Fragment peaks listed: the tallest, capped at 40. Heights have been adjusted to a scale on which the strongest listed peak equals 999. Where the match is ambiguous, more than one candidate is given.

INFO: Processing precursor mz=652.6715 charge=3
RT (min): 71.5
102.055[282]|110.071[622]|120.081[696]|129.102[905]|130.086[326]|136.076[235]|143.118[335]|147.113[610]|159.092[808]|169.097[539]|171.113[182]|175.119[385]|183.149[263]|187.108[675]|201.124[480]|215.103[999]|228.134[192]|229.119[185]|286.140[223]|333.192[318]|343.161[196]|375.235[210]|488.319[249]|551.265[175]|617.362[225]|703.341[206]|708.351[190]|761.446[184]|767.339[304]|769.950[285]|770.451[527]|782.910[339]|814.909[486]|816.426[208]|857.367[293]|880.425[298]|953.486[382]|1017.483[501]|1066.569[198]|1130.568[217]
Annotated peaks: 147.113 (y1+) | 333.192 (y2+) | 551.265 (y4+) | 767.339 (y6+) | 880.425 (y7+) | 1017.483 (y8+) | 1130.568 (y9+) | 708.351 (y12++) | 814.909 (y15++) | 215.103 (b2+) | 129.102 (y1-H2O+) | 130.086 (y1-NH3+) | 703.341 (y6-CH4SO+) | 816.426 (y7-CH4SO+) | 953.486 (y8-CH4SO+) | 1066.569 (y9-CH4SO+) | 782.910 (y15-CH4SO++) | 187.108 (a2+) | 143.118 (internal LG-CO) | 171.113 (internal LG) | 201.124 (internal DL-CO) | 228.134 (internal LGG) | 229.119 (internal DL) | 286.140 (internal DLG) | 343.161 (internal DLGG) | 110.071 (imm. H) | 159.092 (imm. W)
Best match: VDLGGVDGLLHITDM(+15.99)AWK (0.99)
Modifications: oxidation on M15; Molecular formula: C87H138N22O27S; Mass error: +5.3 ppm; Intensity explained: 71%; Measured neutral mass: 1954.993 Da; Order not fixed by the main ion series: V1-D2, G4-V6, D7-L9, T13-D14, M15-A16

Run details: Protease used: trypsin. Fragmented using HCD.